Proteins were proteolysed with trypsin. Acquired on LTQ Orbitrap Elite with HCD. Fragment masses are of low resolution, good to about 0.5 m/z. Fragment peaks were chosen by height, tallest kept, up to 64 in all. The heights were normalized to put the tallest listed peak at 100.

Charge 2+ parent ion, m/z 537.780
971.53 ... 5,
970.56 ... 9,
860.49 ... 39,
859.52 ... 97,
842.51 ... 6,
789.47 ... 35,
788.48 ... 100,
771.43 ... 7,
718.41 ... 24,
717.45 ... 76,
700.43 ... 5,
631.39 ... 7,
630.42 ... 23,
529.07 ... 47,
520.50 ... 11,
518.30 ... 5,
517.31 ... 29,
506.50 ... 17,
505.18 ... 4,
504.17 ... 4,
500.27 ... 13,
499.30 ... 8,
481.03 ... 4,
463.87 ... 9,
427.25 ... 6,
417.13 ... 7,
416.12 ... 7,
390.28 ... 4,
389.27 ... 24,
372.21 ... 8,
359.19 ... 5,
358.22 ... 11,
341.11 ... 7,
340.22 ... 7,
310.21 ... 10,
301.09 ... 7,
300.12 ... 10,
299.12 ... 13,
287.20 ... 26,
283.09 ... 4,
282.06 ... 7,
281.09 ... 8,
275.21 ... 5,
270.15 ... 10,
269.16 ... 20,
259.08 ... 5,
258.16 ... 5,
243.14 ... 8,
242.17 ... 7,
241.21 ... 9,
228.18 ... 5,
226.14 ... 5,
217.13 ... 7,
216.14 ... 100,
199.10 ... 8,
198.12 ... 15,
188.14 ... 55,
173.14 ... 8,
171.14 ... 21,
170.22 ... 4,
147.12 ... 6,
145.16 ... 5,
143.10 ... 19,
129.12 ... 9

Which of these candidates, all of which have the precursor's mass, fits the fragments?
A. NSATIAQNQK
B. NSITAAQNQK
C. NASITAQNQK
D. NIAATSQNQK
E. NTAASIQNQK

It is E, NTAASIQNQK. Per candidate, the matched b and y ions number 5 for A, 6 for B, 5 for C, 7 for D and 13 for E.

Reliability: 99%
Marked peaks:
216.14  b_2
788.48  y_7
859.52  y_8
717.45  y_6
188.14  a_2
529.07  parent-H2O^2
860.49  y_8 iso1
789.47  y_7 iso1
517.31  y_4
287.20  b_3
718.41  y_6 iso1
389.27  y_3
630.42  y_5
269.16  b_3-H2O
198.12  b_2-H2O
500.27  y_4-NH3
358.22  b_4
129.12  y_1-H2O
372.21  y_3-NH3
499.30  y_4-H2O
771.43  y_7-NH3
340.22  b_4-H2O
631.39  y_5 iso1
147.12  y_1
842.51  y_8-NH3
427.25  b_5-H2O
518.30  y_4 iso1
700.43  y_6-NH3
275.21  y_2
258.16  y_2-NH3
390.28  y_3 iso1